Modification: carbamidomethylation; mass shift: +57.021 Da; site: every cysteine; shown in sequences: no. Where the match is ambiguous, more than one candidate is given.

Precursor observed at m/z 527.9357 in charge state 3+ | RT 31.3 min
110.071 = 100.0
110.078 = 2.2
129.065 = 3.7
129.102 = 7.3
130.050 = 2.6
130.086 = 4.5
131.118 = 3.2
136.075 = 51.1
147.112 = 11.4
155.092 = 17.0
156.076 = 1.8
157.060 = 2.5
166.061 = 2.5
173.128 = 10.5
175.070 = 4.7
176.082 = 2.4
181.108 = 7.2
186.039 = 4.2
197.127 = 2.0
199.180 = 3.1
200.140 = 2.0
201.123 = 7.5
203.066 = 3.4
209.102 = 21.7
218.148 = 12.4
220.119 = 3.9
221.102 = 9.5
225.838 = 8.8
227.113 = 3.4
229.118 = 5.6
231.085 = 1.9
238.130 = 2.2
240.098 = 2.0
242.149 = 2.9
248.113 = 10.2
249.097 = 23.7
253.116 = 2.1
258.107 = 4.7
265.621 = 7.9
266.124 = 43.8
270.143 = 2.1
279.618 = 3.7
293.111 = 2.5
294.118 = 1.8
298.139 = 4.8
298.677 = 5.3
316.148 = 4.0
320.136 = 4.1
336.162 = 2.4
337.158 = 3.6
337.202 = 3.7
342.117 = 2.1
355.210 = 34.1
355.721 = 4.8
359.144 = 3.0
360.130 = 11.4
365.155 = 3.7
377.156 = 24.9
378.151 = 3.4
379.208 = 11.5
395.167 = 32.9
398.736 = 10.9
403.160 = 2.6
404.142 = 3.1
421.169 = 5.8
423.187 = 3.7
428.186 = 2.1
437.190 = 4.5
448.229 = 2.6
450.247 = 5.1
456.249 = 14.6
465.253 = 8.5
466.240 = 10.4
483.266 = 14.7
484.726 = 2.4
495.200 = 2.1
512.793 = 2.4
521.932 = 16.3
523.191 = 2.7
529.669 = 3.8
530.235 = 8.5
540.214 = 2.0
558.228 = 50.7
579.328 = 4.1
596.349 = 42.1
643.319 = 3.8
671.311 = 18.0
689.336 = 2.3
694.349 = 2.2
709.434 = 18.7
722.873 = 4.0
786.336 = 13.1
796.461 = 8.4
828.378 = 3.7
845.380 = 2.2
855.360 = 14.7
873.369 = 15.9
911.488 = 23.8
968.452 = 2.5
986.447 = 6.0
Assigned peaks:
m/z 147.11: y1 +K
m/z 218.15: y2 +A
m/z 355.21: y3 +H
m/z 483.27: y4 +Q
m/z 596.35: y5 +L
m/z 298.68: y5(2+)
m/z 709.43: y6 +I
m/z 796.46: y7 +S
m/z 398.74: y7(2+)
m/z 911.49: y8 +N(+0.98)
m/z 456.25: y8(2+)
m/z 512.79: y9(2+) +L
m/z 722.87: y12(2+) +QEY
m/z 266.12: b2 +HQ
m/z 395.17: b3 +E
m/z 558.23: b4 +Y
m/z 279.62: b4(2+)
m/z 671.31: b5 +L
m/z 336.16: b5(2+)
m/z 786.34: b6 +N(+0.98)
m/z 873.37: b7 +S
m/z 437.19: b7(2+)
m/z 986.45: b8 +I
m/z 129.10: y1-H2O
m/z 130.09: y1-NH3
m/z 200.14: y2-H2O
m/z 201.12: y2-NH3
m/z 465.25: y4-H2O
m/z 466.24: y4-NH3
m/z 579.33: y5-NH3
m/z 248.11: b2-H2O
m/z 249.10: b2-NH3
m/z 377.16: b3-H2O
m/z 540.21: b4-H2O
m/z 855.36: b7-H2O
m/z 428.19: b7-H2O(2+)
m/z 968.45: b8-H2O
m/z 484.73: b8-H2O(2+)
m/z 238.13: a2
m/z 530.24: a4
m/z 643.32: a5
m/z 845.38: a7
m/z 521.93: precursor-H2O(3+)
m/z 175.07: internal N(+0.98)S-CO
m/z 181.11: internal HA-CO
m/z 203.07: internal N(+0.98)S
m/z 209.10: internal HA
m/z 229.12: internal LN(+0.98)
m/z 240.10: internal QE-H2O
m/z 242.15: internal LQ
m/z 258.11: internal QE
m/z 293.11: internal EY
m/z 298.14: internal LN(+0.98)S-H2O
m/z 316.15: internal LN(+0.98)S
m/z 379.21: internal LQH
m/z 403.16: internal QEY-H2O
m/z 421.17: internal QEY
m/z 450.25: internal LQHA
m/z 110.07: imm(H)
m/z 136.08: imm(Y)
Best match: HQEYLN(+0.98)SILQHAK
Reliability: 99%
Calculated mass: 1580.7947 Da | Mass error: -6.0 ppm | Explained intensity: 83% | Cleavages seen: 12 of 12 | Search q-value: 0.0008

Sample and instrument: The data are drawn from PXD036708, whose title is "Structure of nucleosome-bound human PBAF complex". This one is from Homo sapiens. Recorded for this sample: strain: Expi293F; material: purified recombinant PBAF complex bound to acetylated nucleosome; treatment: DSS cross-linking with ADP-BeF3. Proteins were proteolysed with trypsin. Fragment spectra were generated by HCD and measured on Q Exactive.